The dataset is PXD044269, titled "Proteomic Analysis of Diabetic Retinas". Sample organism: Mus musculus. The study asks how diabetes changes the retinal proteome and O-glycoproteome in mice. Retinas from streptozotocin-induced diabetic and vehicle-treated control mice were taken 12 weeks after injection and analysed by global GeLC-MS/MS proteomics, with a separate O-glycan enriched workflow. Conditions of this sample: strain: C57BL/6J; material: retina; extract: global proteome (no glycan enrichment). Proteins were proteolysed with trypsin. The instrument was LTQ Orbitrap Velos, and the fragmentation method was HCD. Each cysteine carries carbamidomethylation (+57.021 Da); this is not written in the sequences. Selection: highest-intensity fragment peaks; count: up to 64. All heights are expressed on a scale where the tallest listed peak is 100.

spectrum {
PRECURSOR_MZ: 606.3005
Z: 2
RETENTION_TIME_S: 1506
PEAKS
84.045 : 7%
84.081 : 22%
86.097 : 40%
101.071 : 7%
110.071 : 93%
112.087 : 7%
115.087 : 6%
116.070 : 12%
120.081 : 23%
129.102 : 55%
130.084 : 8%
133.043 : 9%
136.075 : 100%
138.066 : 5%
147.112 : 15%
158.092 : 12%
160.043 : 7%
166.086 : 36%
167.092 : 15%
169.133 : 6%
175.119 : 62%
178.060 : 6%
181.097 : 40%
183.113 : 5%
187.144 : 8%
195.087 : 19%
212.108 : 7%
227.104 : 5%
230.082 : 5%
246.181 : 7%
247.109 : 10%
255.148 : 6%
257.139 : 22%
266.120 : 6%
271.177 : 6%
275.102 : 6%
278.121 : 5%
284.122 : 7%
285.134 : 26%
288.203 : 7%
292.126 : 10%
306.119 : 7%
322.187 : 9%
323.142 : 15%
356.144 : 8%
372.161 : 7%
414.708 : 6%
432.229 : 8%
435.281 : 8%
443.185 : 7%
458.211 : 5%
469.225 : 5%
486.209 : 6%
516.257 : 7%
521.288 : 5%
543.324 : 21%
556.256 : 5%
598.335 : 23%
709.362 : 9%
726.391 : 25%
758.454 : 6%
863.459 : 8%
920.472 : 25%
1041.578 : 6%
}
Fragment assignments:
175.119: y1 +R
288.203: y2 +L
598.335: y4 +YF
726.391: y5 +Q
432.229: y6++ +H
920.472: y7 +G
292.126: b2 +YQ
486.209: b4 +GH
158.092: y1-NH3
271.177: y2-NH3
709.362: y5-NH3
516.257: y8-NH3++
275.102: b2-NH3
458.211: a4
167.092: internal GH-CO
195.087: internal GH
84.045: immonium Q-NH3
86.097: immonium L/I
101.071: immonium Q
110.071: immonium H
112.087: immonium R-NH3
120.081: immonium F
136.075: immonium Y
Best match: YQGHQYFLR (confidence 99%)
Monoisotopic mass: 1210.5883 Da; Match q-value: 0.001; Measured neutral mass: 1210.586 Da